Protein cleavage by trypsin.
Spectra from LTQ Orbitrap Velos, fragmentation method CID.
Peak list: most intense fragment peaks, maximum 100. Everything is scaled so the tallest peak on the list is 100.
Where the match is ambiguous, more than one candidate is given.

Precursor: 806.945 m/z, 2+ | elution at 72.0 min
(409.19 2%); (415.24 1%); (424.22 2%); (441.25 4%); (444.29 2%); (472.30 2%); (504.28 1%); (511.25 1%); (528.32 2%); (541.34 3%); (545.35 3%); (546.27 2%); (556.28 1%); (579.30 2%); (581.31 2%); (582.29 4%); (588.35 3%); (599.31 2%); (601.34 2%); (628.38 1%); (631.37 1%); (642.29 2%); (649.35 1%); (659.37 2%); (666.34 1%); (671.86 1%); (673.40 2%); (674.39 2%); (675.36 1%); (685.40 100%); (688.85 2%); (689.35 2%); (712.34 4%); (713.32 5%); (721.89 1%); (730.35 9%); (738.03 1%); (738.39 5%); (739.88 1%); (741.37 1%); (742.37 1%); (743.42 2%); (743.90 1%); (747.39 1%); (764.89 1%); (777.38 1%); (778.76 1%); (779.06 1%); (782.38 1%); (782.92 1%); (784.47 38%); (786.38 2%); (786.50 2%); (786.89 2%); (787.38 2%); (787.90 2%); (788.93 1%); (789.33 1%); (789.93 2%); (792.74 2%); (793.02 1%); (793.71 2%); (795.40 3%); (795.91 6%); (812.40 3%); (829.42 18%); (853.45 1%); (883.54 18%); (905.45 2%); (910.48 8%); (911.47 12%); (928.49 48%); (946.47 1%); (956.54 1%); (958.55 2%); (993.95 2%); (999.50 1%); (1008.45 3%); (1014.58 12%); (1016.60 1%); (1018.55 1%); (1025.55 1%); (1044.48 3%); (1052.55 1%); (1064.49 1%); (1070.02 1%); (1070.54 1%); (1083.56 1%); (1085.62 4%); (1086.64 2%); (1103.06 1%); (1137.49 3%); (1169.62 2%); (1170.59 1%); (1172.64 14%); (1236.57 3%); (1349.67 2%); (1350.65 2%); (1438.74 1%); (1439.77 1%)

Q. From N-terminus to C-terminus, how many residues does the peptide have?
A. The peptide is 17 residues long.

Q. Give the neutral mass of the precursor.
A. Subtract 1.00728 from the m/z and multiply the result by 2: 1611.875 Da.

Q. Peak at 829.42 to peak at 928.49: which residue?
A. Measured gap 99.07 versus residue mass 99.07: a match to valine (V).

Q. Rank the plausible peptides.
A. VANGVSAMVVPGSGLVR
Assignment confidence: 99%
Could also be: n/a

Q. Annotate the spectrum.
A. 685.40: y7, 928.49: b10, 784.47: y8, 883.54: y9, 829.42: b9, 1172.64: y12, 1014.58: y10, 911.47: b10-NH3, 730.35: b8, 910.48: b10-H2O, 713.32: b8-NH3, 1085.62: y11, 441.25: b5, 582.29: b7-NH3, 712.34: b8-H2O, 588.35: y6, 812.40: b9-NH3, 444.29: y4, 599.31: b7, 424.22: b5-NH3, 581.31: b7-H2O, 511.25: b6-NH3, 1025.55: b11, 721.89: y15^2+

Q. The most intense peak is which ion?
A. The peak at m/z 685.40 is y7: the last 7 residues (PGSGLVR), charge 1+.

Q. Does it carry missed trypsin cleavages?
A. No missed sites.